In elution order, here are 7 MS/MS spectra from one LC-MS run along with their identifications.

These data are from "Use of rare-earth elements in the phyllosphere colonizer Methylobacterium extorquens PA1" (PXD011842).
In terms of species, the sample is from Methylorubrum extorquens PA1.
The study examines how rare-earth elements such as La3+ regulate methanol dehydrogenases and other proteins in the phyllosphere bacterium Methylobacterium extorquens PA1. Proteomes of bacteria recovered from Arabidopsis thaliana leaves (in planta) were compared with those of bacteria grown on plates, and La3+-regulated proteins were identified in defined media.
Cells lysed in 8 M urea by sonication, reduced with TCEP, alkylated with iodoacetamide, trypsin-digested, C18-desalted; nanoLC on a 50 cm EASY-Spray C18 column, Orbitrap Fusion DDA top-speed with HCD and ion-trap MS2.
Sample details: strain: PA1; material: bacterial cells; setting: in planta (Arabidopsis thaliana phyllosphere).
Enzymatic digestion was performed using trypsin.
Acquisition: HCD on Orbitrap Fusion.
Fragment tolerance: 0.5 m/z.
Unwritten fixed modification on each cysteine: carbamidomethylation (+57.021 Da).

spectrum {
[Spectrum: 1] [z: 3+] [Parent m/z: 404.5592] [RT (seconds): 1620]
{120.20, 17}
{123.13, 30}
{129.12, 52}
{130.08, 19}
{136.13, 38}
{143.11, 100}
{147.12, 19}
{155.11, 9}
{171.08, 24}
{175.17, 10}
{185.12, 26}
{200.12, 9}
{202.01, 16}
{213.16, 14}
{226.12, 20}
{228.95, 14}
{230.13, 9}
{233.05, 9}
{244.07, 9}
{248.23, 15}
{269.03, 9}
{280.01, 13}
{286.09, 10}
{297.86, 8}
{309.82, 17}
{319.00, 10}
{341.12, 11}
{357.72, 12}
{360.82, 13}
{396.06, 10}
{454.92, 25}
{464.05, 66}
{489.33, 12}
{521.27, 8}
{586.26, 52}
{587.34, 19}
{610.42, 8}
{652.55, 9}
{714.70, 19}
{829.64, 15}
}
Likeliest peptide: GLDPDKPAGLTK
Probability correct: 0.99
Elemental formula: C53H90N14O18 | Mass error: +0.0 ppm | Backbone bonds with an ion: 8 of 11 | Neutral mass: 1210.656 Da | Order not shown by the fragments: G1-L2, A8-L10
Peak annotations: 147.12 y1; 248.23 y2; 489.33 y5; 586.26 y6; 357.72 y7++; 829.64 y8; 464.05 y9++; 309.82 y9+++; 521.27 y10++; 171.08 b2; 286.09 b3; 129.12 y1-H2O; 143.11 a2; 587.34 y6 M+1

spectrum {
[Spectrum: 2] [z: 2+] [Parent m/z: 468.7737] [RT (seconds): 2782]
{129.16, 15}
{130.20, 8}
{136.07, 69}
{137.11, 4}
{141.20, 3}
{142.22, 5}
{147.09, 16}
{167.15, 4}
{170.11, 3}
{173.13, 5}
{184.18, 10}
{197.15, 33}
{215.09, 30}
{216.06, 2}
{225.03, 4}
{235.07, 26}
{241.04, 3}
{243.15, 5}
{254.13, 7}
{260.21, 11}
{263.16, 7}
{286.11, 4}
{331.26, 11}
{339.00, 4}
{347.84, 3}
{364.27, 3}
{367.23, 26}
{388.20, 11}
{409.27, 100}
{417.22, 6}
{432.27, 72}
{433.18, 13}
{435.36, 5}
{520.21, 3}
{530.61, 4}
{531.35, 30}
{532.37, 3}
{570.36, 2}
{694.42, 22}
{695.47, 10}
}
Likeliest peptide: EIYVTALK
Probability correct: 0.99
Elemental formula: C44H73N9O13 | Mass error: +0.1 ppm | Backbone bonds with an ion: 6 of 7 | Neutral mass: 935.533 Da | Order not shown by the fragments: E1-I2
Peak annotations: 147.09 y1; 260.21 y2; 331.26 y3; 432.27 y4; 531.35 y5; 694.42 y6; 347.84 y6++; 129.16 y1-H2O; 225.03 b2-H2O; 388.20 b3-H2O; 215.09 a2; 136.07 Imm-Y; 433.18 y4 M+1; 532.37 y5 M+1; 695.47 y6 M+1

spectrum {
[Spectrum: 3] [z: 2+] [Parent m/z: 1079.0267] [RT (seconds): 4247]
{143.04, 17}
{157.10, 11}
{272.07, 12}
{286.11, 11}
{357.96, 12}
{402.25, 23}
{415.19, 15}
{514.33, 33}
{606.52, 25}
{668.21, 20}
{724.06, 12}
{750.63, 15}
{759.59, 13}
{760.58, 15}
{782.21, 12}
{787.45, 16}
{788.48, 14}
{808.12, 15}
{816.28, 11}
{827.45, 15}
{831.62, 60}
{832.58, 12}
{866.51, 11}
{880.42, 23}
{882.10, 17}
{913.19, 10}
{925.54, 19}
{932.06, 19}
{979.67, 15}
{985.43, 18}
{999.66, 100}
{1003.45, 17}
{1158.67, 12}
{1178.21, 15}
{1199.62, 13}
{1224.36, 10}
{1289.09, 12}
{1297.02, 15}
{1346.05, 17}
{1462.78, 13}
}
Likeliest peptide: VDGIEVSEEAEPAPGAGFNIR
Probability correct: 0.90
Elemental formula: C93H145N25O34 | Mass error: +0.1 ppm | Backbone bonds with an ion: 7 of 20 | Neutral mass: 2156.039 Da | Order not shown by the fragments: V1-G3, I4-E5, V6-E9, A10-E11, P12-A13, P14-A16, G17-F18, N19-R21
Peak annotations: 402.25 y3; 606.52 y5; 831.62 y8; 999.66 y10; 1199.62 y12; 272.07 b3; 514.33 b5; 1158.67 b11; 157.10 y1-H2O; 1462.78 b15-H2O; 832.58 y8 M+1

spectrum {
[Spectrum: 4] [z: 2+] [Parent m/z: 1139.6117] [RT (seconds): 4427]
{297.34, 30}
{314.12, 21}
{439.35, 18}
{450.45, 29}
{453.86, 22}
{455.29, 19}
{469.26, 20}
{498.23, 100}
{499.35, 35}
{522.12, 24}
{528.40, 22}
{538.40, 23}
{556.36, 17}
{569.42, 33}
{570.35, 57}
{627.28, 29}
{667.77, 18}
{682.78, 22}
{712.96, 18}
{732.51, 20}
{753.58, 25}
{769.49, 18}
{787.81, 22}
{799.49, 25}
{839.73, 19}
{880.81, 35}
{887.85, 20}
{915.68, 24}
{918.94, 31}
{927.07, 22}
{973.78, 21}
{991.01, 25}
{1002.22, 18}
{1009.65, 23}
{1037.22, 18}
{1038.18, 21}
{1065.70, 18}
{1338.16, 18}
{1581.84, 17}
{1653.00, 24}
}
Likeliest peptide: AATAQLAAAGDAGGSGPGTALAPLIR
Probability correct: 0.90
Elemental formula: C97H164N30O33 | Mass error: +0.5 ppm | Backbone bonds with an ion: 8 of 25 | Neutral mass: 2277.209 Da | Order not shown by the fragments: A1-Q5, G10-S15, G16-T19, A20-L21, P23-R26
Peak annotations: 498.23 y4; 569.42 y5; 753.58 y7; 1065.70 y11; 918.94 y21++; 556.36 b6; 627.28 b7; 769.49 b9; 973.78 y22-H2O++; 297.34 b4-H2O; 538.40 b6-H2O; 528.40 a6; 499.35 y4 M+1

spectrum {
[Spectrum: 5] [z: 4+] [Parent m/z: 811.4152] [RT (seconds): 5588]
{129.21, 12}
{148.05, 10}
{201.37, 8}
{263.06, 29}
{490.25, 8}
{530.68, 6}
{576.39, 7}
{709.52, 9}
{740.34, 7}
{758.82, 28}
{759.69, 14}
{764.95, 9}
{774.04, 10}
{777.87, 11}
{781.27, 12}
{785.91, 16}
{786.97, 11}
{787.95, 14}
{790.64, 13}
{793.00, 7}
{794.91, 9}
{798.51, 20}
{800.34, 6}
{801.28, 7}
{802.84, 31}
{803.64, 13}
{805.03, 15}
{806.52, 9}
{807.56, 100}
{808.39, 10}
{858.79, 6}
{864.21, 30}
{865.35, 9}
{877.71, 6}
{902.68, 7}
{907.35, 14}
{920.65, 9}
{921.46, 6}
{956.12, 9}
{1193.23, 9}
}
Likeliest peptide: KADIEAVLREYEVPLLAEEDTKPLDAADE
Probability correct: 0.90
Elemental formula: C142H228N34O52 | Mass error: +2.3 ppm | Backbone bonds with an ion: 6 of 28 | Neutral mass: 3241.632 Da | Order not shown by the fragments: K1-P14, E18-A27
Peak annotations: 148.05 y1; 263.06 y2; 807.56 b14++; 576.39 b15+++; 920.65 b16++; 956.12 b17++; 806.52 y15-H2O++; 798.51 b14-H2O++; 709.52 b12++ or b7-H2O; 758.82 y14++ or b13++; 864.21 b15++ or y16++; 1193.23 b21++ or y21-H2O++

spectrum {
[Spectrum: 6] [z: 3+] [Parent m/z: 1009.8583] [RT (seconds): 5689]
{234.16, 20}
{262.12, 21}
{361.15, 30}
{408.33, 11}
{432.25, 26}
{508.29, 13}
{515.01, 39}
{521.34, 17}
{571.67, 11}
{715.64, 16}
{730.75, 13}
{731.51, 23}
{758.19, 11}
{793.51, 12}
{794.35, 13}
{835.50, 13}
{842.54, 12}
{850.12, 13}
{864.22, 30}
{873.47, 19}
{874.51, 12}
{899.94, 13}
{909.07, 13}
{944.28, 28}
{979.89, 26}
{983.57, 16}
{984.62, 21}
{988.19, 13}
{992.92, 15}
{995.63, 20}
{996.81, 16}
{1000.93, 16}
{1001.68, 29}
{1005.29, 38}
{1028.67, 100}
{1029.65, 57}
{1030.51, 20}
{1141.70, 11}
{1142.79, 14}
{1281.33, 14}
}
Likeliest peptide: NFVAIGLNYADHAAETGAAIPAEPIIFNK
Probability correct: 0.90
Elemental formula: C139H211N35O41 | Mass error: +1.0 ppm | Backbone bonds with an ion: 9 of 28 | Neutral mass: 3026.553 Da | Order not shown by the fragments: N1-F2, I5-E15, T16-A19, P21-E23, P24-I25, F27-K29
Peak annotations: 408.33 y3; 521.34 y4; 731.51 y6; 1028.67 y9; 515.01 y9++; 1141.70 y10; 571.67 y10++; 262.12 b2; 361.15 b3; 432.25 b4; 794.35 b15++; 944.28 b19++; 1000.93 b20++; 842.54 y7-H2O; 835.50 b16-H2O++; 234.16 a2; 1029.65 y9 M+1

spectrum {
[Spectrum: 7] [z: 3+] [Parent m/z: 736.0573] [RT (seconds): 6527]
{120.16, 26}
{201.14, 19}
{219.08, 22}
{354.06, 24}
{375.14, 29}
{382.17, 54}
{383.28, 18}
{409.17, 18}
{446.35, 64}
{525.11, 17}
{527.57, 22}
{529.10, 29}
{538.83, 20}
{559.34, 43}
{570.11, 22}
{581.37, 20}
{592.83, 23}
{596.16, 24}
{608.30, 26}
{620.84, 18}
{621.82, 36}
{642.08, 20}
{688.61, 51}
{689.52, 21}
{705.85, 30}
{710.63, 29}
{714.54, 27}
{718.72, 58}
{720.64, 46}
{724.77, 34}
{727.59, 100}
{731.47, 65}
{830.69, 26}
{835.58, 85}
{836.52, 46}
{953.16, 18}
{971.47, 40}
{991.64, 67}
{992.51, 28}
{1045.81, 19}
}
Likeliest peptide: ADDTERLGLLMGVFELALSR
Probability correct: 0.90
Elemental formula: C96H160N26O31S | Mass error: +1.7 ppm | Backbone bonds with an ion: 7 of 19 | Neutral mass: 2205.150 Da | Order not shown by the fragments: A1-D3, T4-L9, L10-M11, G12-V13, A17-R20
Peak annotations: 446.35 y4; 559.34 y5; 688.61 y6; 835.58 y7; 991.64 y9; 953.16 y17++; 971.47 b9; 608.30 b11++; 375.14 y3 or a4; 120.16 Imm-F; 689.52 y6 M+1; 836.52 y7 M+1; 992.51 y9 M+1